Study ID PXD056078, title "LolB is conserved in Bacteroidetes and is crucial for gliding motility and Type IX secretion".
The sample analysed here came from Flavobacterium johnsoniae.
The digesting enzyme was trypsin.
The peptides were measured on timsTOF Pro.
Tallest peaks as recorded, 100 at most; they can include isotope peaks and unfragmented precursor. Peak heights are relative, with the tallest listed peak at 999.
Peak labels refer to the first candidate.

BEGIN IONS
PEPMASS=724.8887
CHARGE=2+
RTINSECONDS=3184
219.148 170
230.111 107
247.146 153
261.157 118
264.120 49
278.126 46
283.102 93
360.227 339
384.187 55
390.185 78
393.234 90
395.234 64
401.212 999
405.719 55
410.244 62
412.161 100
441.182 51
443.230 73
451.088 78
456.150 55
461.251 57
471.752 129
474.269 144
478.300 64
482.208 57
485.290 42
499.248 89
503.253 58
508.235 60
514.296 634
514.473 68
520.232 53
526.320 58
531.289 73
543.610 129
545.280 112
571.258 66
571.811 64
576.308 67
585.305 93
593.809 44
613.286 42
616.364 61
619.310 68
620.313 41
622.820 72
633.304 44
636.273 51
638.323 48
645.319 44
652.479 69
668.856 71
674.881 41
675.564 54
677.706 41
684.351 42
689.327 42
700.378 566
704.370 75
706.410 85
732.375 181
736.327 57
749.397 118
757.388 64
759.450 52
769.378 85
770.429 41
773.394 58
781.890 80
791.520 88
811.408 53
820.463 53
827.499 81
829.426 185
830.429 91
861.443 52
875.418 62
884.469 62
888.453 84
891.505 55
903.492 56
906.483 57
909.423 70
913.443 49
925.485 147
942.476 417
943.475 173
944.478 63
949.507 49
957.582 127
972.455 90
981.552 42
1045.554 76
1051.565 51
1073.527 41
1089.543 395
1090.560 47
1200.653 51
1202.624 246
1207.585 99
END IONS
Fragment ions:
401.212,y3
514.296,y4
700.378,y5
942.476,y7
1089.543,y8
545.280,y8^2+
1202.624,y9
247.146,b2
360.227,b3
749.397,b6
384.187,y3-NH3
811.408,y6-NH3
405.719,y6-H2O^2+
732.375,b6-NH3
219.148,a2
261.157,int. FL
943.475,y7 M+1
944.478,y7 M+2
ID: VFLFNQWLPER - 99%
Modified residues: none
Monoisotopic mass: 1447.7612 Da
Precursor error: +1.1 ppm
Share of listed intensity explained: 46%
Cleavages seen: 6 of 10
From protein: Uncharacterized protein (SAMN05444388_103222, A0A1M5KWP4)
Location: 122-132
Organism: Flavobacterium johnsoniae